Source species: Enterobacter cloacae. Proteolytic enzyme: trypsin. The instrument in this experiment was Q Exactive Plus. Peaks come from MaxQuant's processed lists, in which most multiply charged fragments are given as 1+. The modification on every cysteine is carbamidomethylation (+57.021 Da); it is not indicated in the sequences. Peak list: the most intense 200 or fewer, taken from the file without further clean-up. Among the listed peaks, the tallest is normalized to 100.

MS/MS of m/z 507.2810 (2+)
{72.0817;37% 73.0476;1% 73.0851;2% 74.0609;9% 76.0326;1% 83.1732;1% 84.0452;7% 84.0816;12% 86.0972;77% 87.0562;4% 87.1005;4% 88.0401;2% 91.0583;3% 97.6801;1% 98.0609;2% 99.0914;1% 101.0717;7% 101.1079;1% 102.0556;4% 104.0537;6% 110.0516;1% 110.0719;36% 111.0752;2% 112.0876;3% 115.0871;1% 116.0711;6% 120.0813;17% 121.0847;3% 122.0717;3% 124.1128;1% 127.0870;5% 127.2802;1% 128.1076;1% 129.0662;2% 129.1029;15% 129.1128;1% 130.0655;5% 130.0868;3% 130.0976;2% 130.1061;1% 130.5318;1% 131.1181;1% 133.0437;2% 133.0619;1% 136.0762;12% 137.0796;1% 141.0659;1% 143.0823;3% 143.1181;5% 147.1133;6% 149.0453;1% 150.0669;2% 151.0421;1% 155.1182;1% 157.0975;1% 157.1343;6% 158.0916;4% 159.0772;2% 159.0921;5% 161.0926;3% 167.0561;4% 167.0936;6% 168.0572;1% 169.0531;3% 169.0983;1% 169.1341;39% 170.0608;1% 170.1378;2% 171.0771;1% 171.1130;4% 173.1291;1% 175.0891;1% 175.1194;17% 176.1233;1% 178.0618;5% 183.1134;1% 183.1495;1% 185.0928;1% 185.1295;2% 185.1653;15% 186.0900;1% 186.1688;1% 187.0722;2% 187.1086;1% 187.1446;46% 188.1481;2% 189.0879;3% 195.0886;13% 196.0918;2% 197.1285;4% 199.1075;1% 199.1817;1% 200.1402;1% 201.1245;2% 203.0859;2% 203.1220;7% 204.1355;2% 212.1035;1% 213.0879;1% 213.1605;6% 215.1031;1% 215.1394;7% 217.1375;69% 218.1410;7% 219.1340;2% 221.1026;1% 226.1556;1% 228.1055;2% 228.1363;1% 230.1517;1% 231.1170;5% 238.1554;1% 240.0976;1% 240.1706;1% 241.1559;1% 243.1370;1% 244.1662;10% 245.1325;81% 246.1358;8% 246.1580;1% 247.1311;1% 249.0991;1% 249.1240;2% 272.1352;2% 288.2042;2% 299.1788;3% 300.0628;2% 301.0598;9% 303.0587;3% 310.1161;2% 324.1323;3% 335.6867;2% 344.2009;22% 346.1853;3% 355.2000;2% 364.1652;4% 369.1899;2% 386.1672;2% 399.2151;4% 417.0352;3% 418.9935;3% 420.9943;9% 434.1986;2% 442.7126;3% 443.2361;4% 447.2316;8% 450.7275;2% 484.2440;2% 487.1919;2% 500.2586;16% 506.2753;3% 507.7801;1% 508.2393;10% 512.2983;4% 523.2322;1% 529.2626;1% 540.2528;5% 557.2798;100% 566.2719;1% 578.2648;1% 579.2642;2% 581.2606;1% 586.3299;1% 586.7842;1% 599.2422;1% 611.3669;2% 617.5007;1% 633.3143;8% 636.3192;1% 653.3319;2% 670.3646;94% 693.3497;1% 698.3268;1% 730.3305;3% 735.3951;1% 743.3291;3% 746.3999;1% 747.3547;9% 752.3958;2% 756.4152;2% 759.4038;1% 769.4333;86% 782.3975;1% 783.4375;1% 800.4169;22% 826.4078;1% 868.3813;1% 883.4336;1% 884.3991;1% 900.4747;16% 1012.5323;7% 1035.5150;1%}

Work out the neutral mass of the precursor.
1012.547 Da, found by subtracting 1.00728 from the m/z and multiplying the difference by 2.

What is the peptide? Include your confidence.
IMVLGGGPNR
Estimated confidence: 99%

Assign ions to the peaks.
* 72.08 = imm(V)
* 73.09 = imm(V) 13C
* 86.10 = imm(L/I)
* 87.06 = imm(N)
* 87.10 = imm(L/I) 13C
* 104.05 = imm(M)
* 112.09 = imm(R-NH3)
* 129.11 = imm(R)
* 143.12 = internal-LG-CO
* 158.09 = y1-NH3
* 171.11 = internal-LG
* 175.12 = y1
* 176.12 = y1 13C
* 185.17 = internal-VL-CO
* 186.17 = internal-VL-CO 13C
* 203.12 = internal-MV-CO
* 212.10 = internal-PN
* 213.16 = internal-VL
* 217.14 = a2
* 218.14 = a2 13C
* 228.14 = internal-LGG
* 231.12 = internal-MV
* 245.13 = b2
* 246.14 = b2 13C
* 272.14 = y2-NH3
* 335.69 = y7^2+
* 344.20 = b3
* 369.19 = y3-NH3
* 443.24 = y4
* 500.26 = y5
* 540.25 = y6-NH3
* 557.28 = y6
* 653.33 = y7-NH3
* 670.36 = y7
* 769.43 = y8
* 900.47 = y9

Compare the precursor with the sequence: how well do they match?
-1.3 ppm, based on a calculated m/z of 507.2817.

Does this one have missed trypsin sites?
Zero.